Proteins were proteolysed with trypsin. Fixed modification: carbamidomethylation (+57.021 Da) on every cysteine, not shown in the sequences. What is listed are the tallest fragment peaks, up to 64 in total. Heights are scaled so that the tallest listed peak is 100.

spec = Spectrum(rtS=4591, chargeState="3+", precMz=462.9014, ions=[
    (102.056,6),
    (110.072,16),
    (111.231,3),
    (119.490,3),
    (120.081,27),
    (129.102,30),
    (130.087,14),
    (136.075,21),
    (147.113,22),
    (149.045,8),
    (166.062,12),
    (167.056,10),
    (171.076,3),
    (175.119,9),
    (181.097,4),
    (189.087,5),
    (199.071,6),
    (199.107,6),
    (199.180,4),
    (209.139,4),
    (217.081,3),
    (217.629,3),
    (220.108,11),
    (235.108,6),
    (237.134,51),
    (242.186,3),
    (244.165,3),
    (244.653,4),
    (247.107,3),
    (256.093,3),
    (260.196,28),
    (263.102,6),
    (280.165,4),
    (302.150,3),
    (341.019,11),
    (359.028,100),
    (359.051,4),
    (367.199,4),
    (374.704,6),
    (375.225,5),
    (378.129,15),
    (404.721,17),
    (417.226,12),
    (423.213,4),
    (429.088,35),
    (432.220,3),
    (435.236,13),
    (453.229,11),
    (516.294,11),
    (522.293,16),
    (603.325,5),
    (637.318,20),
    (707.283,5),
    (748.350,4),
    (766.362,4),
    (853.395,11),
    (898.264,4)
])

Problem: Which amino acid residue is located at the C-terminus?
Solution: Lysine, symbol K.

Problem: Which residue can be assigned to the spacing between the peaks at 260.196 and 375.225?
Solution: For a gap of 115.029, the match is aspartate (D), with residue mass 115.027.

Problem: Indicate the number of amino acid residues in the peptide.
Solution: Peptide length = 12 residues.

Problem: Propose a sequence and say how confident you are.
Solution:
- VHPTVSEDFDLK - 99%

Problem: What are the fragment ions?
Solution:
m/z 237.134: b2
m/z 129.102: y1-H2O
m/z 260.196: y2
m/z 120.081: F immonium
m/z 147.113: y1
m/z 637.318: y5
m/z 522.293: y4
m/z 110.072: H immonium
m/z 378.129: internal DFD
m/z 130.087: y1-NH3
m/z 435.236: b4
m/z 417.226: b4-H2O
m/z 516.294: b5-H2O
m/z 853.395: y7
m/z 102.056: E immonium
m/z 603.325: b6-H2O
m/z 375.225: y3
m/z 766.362: y6
m/z 748.350: y6-H2O
m/z 209.139: a2
m/z 242.186: y2-H2O

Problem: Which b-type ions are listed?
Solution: b2 and b4.

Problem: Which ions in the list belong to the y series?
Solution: y1, y2, y3, y4, y5, y6 and y7.

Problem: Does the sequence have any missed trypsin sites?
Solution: None.

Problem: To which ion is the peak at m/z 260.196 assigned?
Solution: At m/z 260.196: y2, corresponding to the last 2 residues (LK), charge 1+.